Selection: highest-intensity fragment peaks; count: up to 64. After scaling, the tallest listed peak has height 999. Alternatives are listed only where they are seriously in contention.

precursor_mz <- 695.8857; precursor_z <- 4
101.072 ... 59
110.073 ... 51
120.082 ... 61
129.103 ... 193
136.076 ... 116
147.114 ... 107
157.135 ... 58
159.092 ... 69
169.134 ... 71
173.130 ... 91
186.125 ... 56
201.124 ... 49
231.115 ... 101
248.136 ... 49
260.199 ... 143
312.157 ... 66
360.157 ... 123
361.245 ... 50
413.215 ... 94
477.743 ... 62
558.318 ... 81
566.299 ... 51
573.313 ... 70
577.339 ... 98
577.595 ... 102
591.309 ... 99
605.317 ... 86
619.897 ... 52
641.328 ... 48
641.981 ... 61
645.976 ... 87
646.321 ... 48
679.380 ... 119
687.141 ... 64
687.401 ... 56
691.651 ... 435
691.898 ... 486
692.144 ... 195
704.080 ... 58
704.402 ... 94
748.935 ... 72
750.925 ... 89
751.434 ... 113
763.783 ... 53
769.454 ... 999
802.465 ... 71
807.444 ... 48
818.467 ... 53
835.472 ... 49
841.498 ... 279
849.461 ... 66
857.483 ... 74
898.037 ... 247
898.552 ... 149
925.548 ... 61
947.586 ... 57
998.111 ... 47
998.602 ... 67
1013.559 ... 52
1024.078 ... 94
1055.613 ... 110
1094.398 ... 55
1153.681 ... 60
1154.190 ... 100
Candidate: PGIKPMSADGLNVYDLLAHNTLVITK
ID confidence: 75%
Runners-up: none close
Matched peaks:
129.10	y1-H2O
136.08	Y immonium
751.43	y13++ iso1
147.11	y1
591.31	b12++
750.93	y13++
857.48	y15++
477.74	b10++
925.55	y8
110.07	H immonium
361.25	y3

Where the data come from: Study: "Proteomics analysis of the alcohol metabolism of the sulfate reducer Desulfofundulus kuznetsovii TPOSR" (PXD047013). The sample was taken from Desulfofundulus sp. TPOSR. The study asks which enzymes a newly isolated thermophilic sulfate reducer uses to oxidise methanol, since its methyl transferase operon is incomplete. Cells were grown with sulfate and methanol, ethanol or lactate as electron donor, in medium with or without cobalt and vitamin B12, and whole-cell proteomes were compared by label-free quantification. Experimental condition: strain: TPOSR (DSM 110707); genome: GCF_011393055.1; material: cells; treatment: lactate (20 mM) as electron donor; time: mid-exponential phase. Digest: trypsin. Spectra from Orbitrap Exploris 480, fragmentation method HCD.